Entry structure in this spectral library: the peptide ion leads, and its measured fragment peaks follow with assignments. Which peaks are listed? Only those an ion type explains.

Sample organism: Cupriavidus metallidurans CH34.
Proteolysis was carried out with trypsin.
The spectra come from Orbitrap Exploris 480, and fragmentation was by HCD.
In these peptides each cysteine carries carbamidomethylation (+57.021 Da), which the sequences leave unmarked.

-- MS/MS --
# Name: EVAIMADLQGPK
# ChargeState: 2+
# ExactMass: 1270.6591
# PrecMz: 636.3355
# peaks
147.113 / 10 "y_1"
157.134 / 21 "internal-AI-CO"
185.127 / 8 "internal-AI"
201.123 / 100 "a_2"
211.107 / 12 "b_2-H2O"
229.117 / 51 "b_2"
244.163 / 14 "y_2"
282.144 / 22 "b_3-H2O"
300.154 / 34 "b_3"
301.189 / 38 "y_3"
318.111 / 10 "internal-MAD"
395.228 / 20 "b_4-H2O"
412.221 / 10 "y_4-NH3"
413.240 / 9 "b_4"
429.249 / 15 "y_4"
542.336 / 25 "y_5"
657.358 / 21 "y_6"
728.391 / 50 "y_7"
859.435 / 97 "y_8"
972.518 / 19 "y_9"
1043.555 / 29 "y_10"
Est. probability: 99%

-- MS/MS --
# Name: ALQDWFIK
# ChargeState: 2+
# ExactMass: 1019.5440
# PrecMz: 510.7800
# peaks
120.081 / 100 "Imm-F"
129.102 / 72 "y_1-H2O"
130.086 / 15 "y_1-NH3"
147.113 / 29 "y_1"
157.133 / 80 "a_2"
159.092 / 17 "Imm-W"
185.129 / 12 "b_2"
260.196 / 15 "y_2"
430.173 / 14 "internal-QDW"
449.179 / 9 "internal-DWF"
577.242 / 7 "internal-QDWF"
708.371 / 12 "y_5"
836.427 / 15 "y_6"
Est. probability: 98%

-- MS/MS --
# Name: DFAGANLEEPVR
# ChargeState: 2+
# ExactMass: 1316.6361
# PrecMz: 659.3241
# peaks
158.092 / 11 "y_1-NH3"
175.119 / 61 "y_1"
235.107 / 100 "a_2"
263.102 / 43 "b_2"
334.139 / 10 "b_3"
354.214 / 12 "y_3-NH3"
371.239 / 26 "y_3"
500.283 / 24 "y_4"
629.324 / 30 "y_5"
742.408 / 18 "y_6"
856.451 / 35 "y_7"
927.484 / 17 "y_8"
984.510 / 53 "y_9"
1055.547 / 33 "y_10"
Est. probability: 99%